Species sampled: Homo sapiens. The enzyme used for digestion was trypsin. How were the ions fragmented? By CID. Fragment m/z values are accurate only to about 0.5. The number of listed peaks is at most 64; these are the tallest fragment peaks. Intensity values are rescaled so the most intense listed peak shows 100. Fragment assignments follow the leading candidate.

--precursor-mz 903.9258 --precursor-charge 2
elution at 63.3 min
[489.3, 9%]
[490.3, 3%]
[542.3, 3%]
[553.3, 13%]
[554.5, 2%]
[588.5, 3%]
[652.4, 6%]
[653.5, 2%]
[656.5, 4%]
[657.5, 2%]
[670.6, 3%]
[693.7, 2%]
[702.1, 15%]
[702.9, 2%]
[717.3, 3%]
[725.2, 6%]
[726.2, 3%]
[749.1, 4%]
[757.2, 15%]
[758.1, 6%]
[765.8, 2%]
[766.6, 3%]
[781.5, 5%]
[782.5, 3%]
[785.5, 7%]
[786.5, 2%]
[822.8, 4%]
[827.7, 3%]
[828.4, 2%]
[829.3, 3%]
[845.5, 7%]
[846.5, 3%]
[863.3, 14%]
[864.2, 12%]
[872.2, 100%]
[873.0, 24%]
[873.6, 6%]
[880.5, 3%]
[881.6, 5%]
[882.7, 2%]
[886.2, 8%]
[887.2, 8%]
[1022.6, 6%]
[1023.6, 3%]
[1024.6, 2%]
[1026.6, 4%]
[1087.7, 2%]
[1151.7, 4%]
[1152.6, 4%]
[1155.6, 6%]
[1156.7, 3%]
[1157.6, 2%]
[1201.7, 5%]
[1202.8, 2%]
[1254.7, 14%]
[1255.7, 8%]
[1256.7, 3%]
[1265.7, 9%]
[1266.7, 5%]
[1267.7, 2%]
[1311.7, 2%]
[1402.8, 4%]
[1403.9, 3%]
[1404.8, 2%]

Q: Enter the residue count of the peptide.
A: 15 residues in total.

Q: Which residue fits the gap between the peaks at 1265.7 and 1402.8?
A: Gap 137.1: histidine (H), residue mass 137.1.

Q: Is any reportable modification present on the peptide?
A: Yes: oxidation on M14.

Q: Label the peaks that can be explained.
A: 553.3 is y5 | 652.4 is y6 +V | 781.5 is y7 +E | 1022.6 is y9 +IQ | 1151.7 is y10 +E | 1265.7 is y11 +N | 1402.8 is y12 +H | 702.1 is y12²⁺ | 542.3 is b4 | 656.5 is b5 +N | 785.5 is b6 +E | 1026.6 is b8 +IQ | 1155.6 is b9 +E | 1254.7 is b10 +V | 1311.7 is b11 +G | 880.5 is b7-H2O | 881.6 is b7-NH3 | 554.5 is y5 13C | 653.5 is y6 13C | 782.5 is y7 13C | 786.5 is b6 13C | 882.7 is b7-NH3 13C | 1023.6 is y9 13C | 1156.7 is b9 13C | 1255.7 is b10 13C | 1266.7 is y11 13C | 1403.9 is y12 13C

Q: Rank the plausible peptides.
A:
1. YLQHNEIQEVGSSM(+15.99)R - high